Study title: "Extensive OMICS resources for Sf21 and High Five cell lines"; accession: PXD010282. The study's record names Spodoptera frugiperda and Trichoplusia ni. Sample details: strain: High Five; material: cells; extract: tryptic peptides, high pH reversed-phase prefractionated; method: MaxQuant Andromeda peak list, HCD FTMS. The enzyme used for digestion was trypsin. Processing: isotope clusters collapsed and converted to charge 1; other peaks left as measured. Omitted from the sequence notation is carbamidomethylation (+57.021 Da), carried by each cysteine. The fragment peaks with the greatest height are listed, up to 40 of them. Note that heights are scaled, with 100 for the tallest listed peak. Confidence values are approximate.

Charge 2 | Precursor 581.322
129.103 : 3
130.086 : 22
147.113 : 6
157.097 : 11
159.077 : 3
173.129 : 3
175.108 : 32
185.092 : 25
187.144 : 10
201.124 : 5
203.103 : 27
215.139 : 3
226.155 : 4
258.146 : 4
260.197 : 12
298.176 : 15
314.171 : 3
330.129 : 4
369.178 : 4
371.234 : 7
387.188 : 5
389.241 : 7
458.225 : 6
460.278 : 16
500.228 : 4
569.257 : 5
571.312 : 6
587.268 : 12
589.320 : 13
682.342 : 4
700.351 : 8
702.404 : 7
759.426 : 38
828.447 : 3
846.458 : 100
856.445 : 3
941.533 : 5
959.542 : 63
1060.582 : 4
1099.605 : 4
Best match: TTLSGLEAELK
ID confidence: firm
Modifications: none; Share of listed intensity explained: 87%; Observed mass: 1160.629 Da; Order taken from the database: none
Assigned peaks: {"y1+": 147.11, "y2+": 260.20, "y3+": 389.24, "y4+": 460.28, "y5+": 589.32, "y6+": 702.40, "y7+": 759.43, "y8+": 846.46, "y9+": 959.54, "y10+": 1060.58, "b2+": 203.10, "y1-H2O+": 129.10, "y1-NH3+": 130.09, "y3-H2O+": 371.23, "y5-H2O+": 571.31, "y8-H2O+": 828.45, "y9-H2O+": 941.53, "b2-H2O+": 185.09, "b3-H2O+": 298.18, "a2+": 175.11, "internal LS-CO": 173.13, "internal TL-CO": 187.14, "internal LS": 201.12, "internal TL": 215.14, "internal LSG": 258.15, "internal LEA": 314.17, "internal EAE": 330.13, "internal SGLE": 387.19}